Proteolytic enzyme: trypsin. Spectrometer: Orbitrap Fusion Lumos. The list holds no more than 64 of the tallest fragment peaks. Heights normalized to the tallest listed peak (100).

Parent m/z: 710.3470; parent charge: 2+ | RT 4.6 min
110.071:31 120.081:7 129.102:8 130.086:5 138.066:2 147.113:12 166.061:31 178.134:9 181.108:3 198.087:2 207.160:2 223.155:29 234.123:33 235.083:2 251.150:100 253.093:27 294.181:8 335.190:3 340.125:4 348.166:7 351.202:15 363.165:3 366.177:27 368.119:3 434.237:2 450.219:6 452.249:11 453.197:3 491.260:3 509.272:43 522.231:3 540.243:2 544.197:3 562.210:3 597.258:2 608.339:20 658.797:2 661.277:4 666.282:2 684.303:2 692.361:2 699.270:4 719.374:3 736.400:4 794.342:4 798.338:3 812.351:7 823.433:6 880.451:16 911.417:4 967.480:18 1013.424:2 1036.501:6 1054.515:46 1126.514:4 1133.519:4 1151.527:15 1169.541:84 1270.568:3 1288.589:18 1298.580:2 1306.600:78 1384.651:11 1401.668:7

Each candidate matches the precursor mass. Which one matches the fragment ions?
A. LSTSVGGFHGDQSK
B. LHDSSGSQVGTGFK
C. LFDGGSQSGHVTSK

The answer is LHDSSGSQVGTGFK, option B.

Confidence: 99%
Annotated peaks: 110.07 immonium H, 120.08 immonium F, 129.10 y1-H2O, 130.09 y1-NH3, 147.11 y1, 223.16 a2, 251.15 b2, 253.09 int HD, 294.18 y2, 340.13 int HDS, 348.17 b3-H2O, 351.20 y3, 363.17 int GTGF, 366.18 b3, 434.24 y4-H2O, 452.25 y4, 491.26 y5-H2O, 509.27 y5, 522.23 b5-H2O, 540.24 b5, 597.26 b6, 608.34 y6, 666.28 b7-H2O, 719.37 y7-NH3, 736.40 y7, 794.34 b8-H2O, 812.35 b8, 823.43 y8, 880.45 y9, 911.42 b9, 967.48 y10, 1036.50 y11-H2O, 1054.52 y11, 1126.51 b12, 1151.53 y12-H2O, 1169.54 y12, 1288.59 y13-H2O, 1306.60 y13